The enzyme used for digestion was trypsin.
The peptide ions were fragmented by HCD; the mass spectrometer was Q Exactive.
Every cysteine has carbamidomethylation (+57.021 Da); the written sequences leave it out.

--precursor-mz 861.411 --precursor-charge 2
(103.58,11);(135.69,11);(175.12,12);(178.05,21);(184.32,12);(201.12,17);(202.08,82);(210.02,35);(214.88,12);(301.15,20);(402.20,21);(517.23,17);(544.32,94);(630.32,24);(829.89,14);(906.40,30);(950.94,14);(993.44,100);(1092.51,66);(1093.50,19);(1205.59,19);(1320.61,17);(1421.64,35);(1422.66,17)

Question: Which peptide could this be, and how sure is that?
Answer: SNVTDLVSSCDPSGKR
Posterior probability: 0.99
Could also be: nothing close

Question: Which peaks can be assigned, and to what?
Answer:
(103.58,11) [n/a];(135.69,11) [n/a];(175.12,12) [y1];(178.05,21) [n/a];(184.32,12) [n/a];(201.12,17) [int. VT];(202.08,82) [b2];(210.02,35) [n/a];(214.88,12) [n/a];(301.15,20) [b3];(402.20,21) [b4];(517.23,17) [b5];(544.32,94) [y5];(630.32,24) [b6];(829.89,14) [n/a];(906.40,30) [y8];(950.94,14) [n/a];(993.44,100) [y9];(1092.51,66) [y10];(1093.50,19) [n/a];(1205.59,19) [y11];(1320.61,17) [y12];(1421.64,35) [n/a];(1422.66,17) [n/a]

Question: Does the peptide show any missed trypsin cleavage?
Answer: Cleavage was missed after K15, for a total of 1.

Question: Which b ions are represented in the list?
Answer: b2, b3, b4, b5 and b6.

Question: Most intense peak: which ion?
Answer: The identity of the m/z 993.44 peak is y9: the last 9 residues (SSCDPSGKR), charge 1+.

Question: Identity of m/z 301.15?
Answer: The peak at m/z 301.15 comes from b3, that is, the first 3 residues (SNV), charge 1+.